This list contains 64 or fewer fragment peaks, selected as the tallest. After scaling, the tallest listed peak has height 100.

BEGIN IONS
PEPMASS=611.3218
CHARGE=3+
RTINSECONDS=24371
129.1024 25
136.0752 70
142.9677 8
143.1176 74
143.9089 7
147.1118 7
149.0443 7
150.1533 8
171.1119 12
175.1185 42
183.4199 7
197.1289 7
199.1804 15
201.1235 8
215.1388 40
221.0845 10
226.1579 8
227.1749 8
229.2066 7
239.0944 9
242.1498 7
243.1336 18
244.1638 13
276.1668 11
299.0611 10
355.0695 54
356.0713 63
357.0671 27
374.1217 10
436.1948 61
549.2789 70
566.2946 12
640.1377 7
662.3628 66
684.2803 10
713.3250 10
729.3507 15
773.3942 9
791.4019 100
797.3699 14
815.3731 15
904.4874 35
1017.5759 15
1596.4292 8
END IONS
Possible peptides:
- GLGTDEEILIEILC[Carbamidomethyl]TR 99%
Modified residues: carbamidomethylation on C14; Formula: C78H134N20O28S; Mass error: +2.1 ppm; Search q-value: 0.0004; Precursor neutral mass: 1830.944 Da
What each peak is: [(143.1176, "a2"), (171.1119, "b2"), (175.1185, "y1"), (199.1804, "int(IL-CO)"), (215.1388, "int(EI-CO)"), (227.1749, "int(IL)"), (243.1336, "int(EI)"), (276.1668, "y2"), (436.1948, "y3"), (549.2789, "y4"), (662.3628, "y5"), (684.2803, "b7-H2O"), (773.3942, "y6-H2O"), (791.4019, "y6"), (797.3699, "b8-H2O"), (815.3731, "b8"), (904.4874, "y7"), (1017.5759, "y8")]

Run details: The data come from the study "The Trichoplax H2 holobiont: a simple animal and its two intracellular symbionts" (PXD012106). The origin of the sample is Trichoplax sp. H2. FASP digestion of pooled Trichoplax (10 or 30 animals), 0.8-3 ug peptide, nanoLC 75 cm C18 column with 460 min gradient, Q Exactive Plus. Sample conditions: material: whole animals. Proteins were cut into peptides with trypsin. These are HCD spectra.